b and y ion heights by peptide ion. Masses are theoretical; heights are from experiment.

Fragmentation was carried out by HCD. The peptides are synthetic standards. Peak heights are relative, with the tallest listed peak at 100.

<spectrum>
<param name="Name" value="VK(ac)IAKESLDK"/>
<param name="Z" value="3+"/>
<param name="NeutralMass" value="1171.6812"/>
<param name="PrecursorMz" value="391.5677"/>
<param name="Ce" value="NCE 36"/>
<mass_to_charge>147.113 262.140 270.181 360.200 375.224 383.265 395.719 452.261 454.302 462.256 537.314 591.298 719.393 790.430 903.515</mass_to_charge>
<RelativeIntensity>76 99 100 6 26 18 13 5 4 67 4 51 30 61 9</RelativeIntensity>
<assignment>"y1" "y2" "b2" "y6 2+" "y3" "b3" "y7 2+" "y8 2+" "b4" "y4" "y9 2+" "y5" "y6" "y7" "y8"</assignment>
</spectrum>

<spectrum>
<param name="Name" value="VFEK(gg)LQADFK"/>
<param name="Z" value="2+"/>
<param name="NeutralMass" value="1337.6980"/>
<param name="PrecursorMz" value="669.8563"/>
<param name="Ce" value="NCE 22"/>
<mass_to_charge>147.113 247.144 294.181 376.187 409.208 480.245 482.267 546.788 608.304 618.325 620.322 721.388 731.409 859.467 930.504 963.526 1045.531 1092.568 1192.600 1239.637</mass_to_charge>
<RelativeIntensity>21 52 75 21 33 46 7 100 55 41 95 60 44 34 22 48 54 82 20 5</RelativeIntensity>
<assignment>"y1" "b2" "y2" "b3" "y3" "y4" "y7 2+" "y8 2+" "y5" "b4" "y9 2+" "y6" "b5" "b6" "b7" "y7" "b8" "y8" "b9" "y9"</assignment>
</spectrum>

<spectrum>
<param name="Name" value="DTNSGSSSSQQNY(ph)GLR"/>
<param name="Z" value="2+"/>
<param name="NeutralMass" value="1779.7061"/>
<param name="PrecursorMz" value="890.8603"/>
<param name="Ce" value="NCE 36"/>
<mass_to_charge>175.119 217.082 288.203 331.125 345.224 418.157 475.178 523.227 562.210 588.254 702.297 830.356 958.414 1045.446 1079.424 1132.478 1219.510 1306.542 1363.564 1450.596</mass_to_charge>
<RelativeIntensity>49 42 11 15 61 17 8 2 2 46 84 8 5 100 2 82 78 39 47 19</RelativeIntensity>
<assignment>"y1" "b2" "y2" "b3" "y3" "b4" "b5" "y8 2+" "b6" "y4" "y5" "y6" "y7" "y8" "b11" "y9" "y10" "y11" "y12" "y13"</assignment>
</spectrum>

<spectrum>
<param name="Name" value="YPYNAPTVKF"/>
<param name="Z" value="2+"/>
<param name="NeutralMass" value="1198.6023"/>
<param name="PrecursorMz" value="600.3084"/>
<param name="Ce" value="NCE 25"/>
<mass_to_charge>166.086 261.123 294.181 393.250 424.187 470.250 494.297 517.769 518.777 538.230 591.350 609.267 662.387 776.430 807.367 906.436 939.493 1034.531 1036.546</mass_to_charge>
<RelativeIntensity>9 22 31 4 7 5 1 3 100 6 22 16 13 22 11 40 40 5 17</RelativeIntensity>
<assignment>"y1" "b2" "y2" "y3" "b3" "y8 2+" "y4" "b9 2+" "y9 2+" "b4" "y5" "b5" "y6" "y7" "b7" "b8" "y8" "b9" "y9"</assignment>
</spectrum>

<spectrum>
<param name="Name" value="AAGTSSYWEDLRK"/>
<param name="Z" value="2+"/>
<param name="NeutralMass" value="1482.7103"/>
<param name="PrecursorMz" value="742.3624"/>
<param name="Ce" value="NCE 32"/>
<mass_to_charge>143.081 147.113 200.103 301.151 303.214 388.183 416.298 423.727 475.215 505.259 531.325 548.775 592.291 638.278 642.815 660.367 669.310 671.325 706.844 824.357 846.447 953.400 1009.510 1068.427 1096.542 1183.574 1284.622 1337.612 1341.643 1412.680</mass_to_charge>
<RelativeIntensity>34 8 26 18 13 4 73 5 2 8 28 14 23 1 19 41 1 44 19 2 100 1 60 1 67 74 10 3 30 2</RelativeIntensity>
<assignment>"b2" "y1" "b3" "b4" "y2" "b5" "y3" "y6 2+" "b6" "y7 2+" "y4" "y8 2+" "y9 2+" "b7" "y10 2+" "y5" "b12 2+" "y11 2+" "y12 2+" "b8" "y6" "b9" "y7" "b10" "y8" "y9" "y10" "b12" "y11" "y12"</assignment>
</spectrum>

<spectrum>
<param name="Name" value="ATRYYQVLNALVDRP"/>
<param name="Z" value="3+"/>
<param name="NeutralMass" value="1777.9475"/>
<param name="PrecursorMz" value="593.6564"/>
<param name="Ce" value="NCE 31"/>
<mass_to_charge>116.071 272.172 329.193 387.199 392.193 441.727 486.267 498.269 555.291 590.809 599.351 655.320 670.388 783.378 784.431 832.449 854.462 882.447 897.515 995.531 1109.574 1180.611</mass_to_charge>
<RelativeIntensity>9 24 2 18 24 12 67 4 4 23 54 13 39 67 100 7 23 63 21 17 5 8</RelativeIntensity>
<assignment>"y1" "y2" "b3" "y3" "b6 2+" "b7 2+" "y4" "b8 2+" "b9 2+" "b10 2+" "y5" "b5" "y6" "b6" "y7" "b14 2+" "y14 2+" "b7" "y8" "b8" "b9" "b10"</assignment>
</spectrum>

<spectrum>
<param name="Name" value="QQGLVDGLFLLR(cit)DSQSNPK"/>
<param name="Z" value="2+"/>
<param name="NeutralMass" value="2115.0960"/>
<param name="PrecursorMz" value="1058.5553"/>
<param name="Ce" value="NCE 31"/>
<mass_to_charge>147.113 244.166 257.124 314.146 358.208 427.230 445.241 526.298 573.299 641.325 660.331 698.347 775.358 811.431 932.443 958.499 985.503 1045.527 1071.583 1158.611 1305.680 1418.764 1475.785 1590.812 1689.881</mass_to_charge>
<RelativeIntensity>7 69 43 26 23 33 26 12 8 11 66 3 100 11 46 3 3 52 7 46 57 8 29 23 10</RelativeIntensity>
<assignment>"y1" "y2" "b2" "b3" "y3" "b4" "y4" "b5" "y5" "b6" "y6" "b7" "y7" "b8" "y8" "b9" "b18 2+" "y9" "b10" "y10" "y11" "y12" "y13" "y14" "y15"</assignment>
</spectrum>